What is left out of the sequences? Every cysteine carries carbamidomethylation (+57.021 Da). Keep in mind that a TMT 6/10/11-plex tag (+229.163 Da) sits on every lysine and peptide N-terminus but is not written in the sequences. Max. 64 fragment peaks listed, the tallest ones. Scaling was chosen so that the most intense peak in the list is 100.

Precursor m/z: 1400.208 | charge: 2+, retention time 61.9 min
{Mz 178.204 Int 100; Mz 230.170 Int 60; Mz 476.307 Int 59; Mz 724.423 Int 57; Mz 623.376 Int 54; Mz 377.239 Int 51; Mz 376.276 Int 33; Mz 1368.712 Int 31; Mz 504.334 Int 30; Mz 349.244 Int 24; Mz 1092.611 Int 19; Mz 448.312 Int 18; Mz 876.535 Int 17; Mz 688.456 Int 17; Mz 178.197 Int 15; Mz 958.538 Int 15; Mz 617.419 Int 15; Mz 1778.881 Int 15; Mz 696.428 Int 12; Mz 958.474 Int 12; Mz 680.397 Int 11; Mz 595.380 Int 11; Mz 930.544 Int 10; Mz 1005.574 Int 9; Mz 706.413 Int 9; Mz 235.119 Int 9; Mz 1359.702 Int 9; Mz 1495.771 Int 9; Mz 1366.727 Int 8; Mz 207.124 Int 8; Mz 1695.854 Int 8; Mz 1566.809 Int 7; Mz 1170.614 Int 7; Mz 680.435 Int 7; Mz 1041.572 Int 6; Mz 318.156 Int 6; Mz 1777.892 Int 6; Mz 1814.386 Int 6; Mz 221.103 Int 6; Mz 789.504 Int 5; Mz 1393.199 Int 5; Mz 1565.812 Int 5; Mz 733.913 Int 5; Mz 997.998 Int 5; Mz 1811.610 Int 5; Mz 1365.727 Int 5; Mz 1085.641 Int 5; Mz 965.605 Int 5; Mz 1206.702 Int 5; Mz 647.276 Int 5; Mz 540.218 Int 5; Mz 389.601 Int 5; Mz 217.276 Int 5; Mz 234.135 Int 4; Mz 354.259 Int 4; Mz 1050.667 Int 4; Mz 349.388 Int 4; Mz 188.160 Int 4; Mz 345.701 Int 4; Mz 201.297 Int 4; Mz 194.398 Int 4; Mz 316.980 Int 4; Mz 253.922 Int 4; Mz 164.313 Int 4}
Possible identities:
- FVFTPHM[Oxidation]EAECLSESTALQK	99%
Formula: C118[13C]8H197N27[15N]2O38S2 | Cleavages seen: 15 of 19 | Protein: Fatty acid synthase (Fasn, P19096) | Residues: 1118-1137 | Species: Mus musculus | Residues whose order the peaks leave open: P5-H6, M7-E8, A9-E10, C11-L12
Peak assignments:
207.124	int(PH-CO)
230.170	intact tag
235.119	int(PH)
349.244	a1
376.276	y1
377.239	b1
448.312	a2
476.307	b2
504.334	y2
595.380	a3
617.419	y3
623.376	b3
688.456	y4
696.428	a4
706.413	b4-H2O
724.423	b4
789.504	y5
876.535	y6
930.544	a6
958.538	b6
1005.574	y7
1041.572	b7-CH4SO
1092.611	y8
1170.614	b8-CH4SO
1365.727	y10
1366.727	y10 M+1
1565.812	y12
1566.809	y12 M+1
1777.892	y14-CH4SO

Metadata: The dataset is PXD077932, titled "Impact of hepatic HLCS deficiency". Origin (species): Mus musculus. Proteins were cut into peptides with trypsin. MS instrument: Orbitrap Fusion Lumos | fragmentation: HCD.